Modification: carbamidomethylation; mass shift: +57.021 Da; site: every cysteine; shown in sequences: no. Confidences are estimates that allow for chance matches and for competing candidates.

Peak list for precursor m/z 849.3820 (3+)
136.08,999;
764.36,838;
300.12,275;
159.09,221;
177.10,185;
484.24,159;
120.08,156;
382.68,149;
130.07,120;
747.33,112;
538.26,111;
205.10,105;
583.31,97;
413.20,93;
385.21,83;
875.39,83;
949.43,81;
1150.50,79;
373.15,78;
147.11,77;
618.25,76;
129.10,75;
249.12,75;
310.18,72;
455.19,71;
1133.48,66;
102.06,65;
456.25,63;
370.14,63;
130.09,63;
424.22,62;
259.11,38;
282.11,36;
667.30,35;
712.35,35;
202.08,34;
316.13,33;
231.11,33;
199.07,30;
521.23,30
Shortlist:
#1 [+43.0058]-FYPSDISVEWESNGQPENNYK - 90%
Modified residues: carbamylation on the N-terminus
Theoretical neutral mass: 2545.1034 Da
Precursor mass error: +8.2 ppm
Share of listed intensity explained: 78%
Bond coverage: 8 of 20
Organism: Homo sapiens
Residues whose order the peaks leave open: F1-E11, S12-N13, G14-Q15
Identified fragments: 147.11 y1; 310.18 y2; 424.22 y3; 538.26 y4; 667.30 y5; 764.36 y6; 382.68 y6^2; 949.43 y8; 1150.50 y10; 129.10 y1-H2O; 130.09 y1-NH3; 521.23 y4-NH3; 747.33 y6-NH3; 875.39 y7-NH3; 1133.48 y10-NH3; 202.08 internal SN; 259.11 internal SNG; 282.11 internal PSD-H2O; 300.12 internal PSD; 316.13 internal EW; 413.20 internal PSDI; 455.19 internal PENN; 618.25 internal PENNY; 102.06 imm(E); 120.08 imm(F); 136.08 imm(Y); 159.09 imm(W)

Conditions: The sample material stems from Homo sapiens. CSF proteins reduced (DTT), alkylated (iodoacetamide), trypsin digested; nanoUPLC C18 HSS T3 column, 120 min gradient; Q Exactive DDA Top12; Progenesis label-free quantification, Mascot search. Conditions of this sample: material: cerebrospinal fluid; method: label-free nanoLC-MS/MS, Q Exactive DDA Top12. Fragmentation type: HCD.